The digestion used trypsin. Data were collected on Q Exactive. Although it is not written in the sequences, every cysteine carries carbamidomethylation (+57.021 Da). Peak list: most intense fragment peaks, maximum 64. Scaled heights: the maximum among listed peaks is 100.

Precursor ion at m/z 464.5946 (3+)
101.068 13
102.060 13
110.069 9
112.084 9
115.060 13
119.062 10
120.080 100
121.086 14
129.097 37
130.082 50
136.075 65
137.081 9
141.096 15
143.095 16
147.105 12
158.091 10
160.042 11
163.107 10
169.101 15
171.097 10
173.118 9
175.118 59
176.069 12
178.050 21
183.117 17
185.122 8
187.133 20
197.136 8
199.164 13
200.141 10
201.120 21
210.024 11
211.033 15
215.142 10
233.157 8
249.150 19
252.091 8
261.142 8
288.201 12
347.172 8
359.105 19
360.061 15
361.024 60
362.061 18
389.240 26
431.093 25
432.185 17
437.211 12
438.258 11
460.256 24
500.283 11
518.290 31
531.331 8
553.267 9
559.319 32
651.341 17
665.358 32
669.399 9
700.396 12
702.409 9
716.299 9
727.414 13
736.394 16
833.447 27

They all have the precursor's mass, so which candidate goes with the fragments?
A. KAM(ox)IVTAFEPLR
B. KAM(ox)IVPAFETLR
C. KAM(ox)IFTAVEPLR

B.

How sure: confident, 99%
Annotated peaks: y1 (175.118); y2 (288.201); y4 (518.290); y5 (665.358); y6 (736.394); y7 (833.447); b3 (347.172); b4 (460.256); b5 (559.319); b7 (727.414); y1-17 (158.091); y4-18 (500.283); a5 (531.331); imm(F) (120.080)